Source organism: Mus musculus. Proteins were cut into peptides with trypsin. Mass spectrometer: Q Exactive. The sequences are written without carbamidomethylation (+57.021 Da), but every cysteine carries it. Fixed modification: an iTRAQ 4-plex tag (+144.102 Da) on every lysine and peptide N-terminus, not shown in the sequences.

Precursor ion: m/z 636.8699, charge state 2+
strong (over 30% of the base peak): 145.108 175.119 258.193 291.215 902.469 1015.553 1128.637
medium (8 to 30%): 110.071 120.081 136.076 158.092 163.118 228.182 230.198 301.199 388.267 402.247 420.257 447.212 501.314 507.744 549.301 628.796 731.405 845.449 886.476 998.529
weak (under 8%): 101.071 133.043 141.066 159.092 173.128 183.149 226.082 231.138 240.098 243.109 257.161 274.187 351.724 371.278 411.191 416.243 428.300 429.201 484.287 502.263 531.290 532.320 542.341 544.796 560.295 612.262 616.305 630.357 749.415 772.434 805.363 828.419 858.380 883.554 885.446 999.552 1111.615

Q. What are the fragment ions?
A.
* 1015.553 = y9
* 145.108 = whole tag
* 902.469 = y8
* 175.119 = y1
* 258.193 = b1
* 501.314 = y4
* 230.198 = a1
* 886.476 = b7
* 845.449 = y7
* 731.405 = y6
* 158.092 = y1-NH3
* 998.529 = y9-NH3
* 772.434 = b6
* 542.341 = b4
* 371.278 = b2
* 484.287 = y4-NH3
* 274.187 = y2
* 630.357 = y5
* 257.161 = y2-NH3
* 885.446 = y8-NH3
* 999.552 = b8
* 828.419 = y7-NH3
* 428.300 = b3

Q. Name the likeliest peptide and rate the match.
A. IIGNTENLVR
Probability correct: 99%
Next best: none found

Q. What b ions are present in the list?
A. b1, b2, b3, b4, b6, b7 and b8.

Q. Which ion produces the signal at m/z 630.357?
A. What appears at m/z 630.357 is y5, namely the last 5 residues (ENLVR), charge 1+.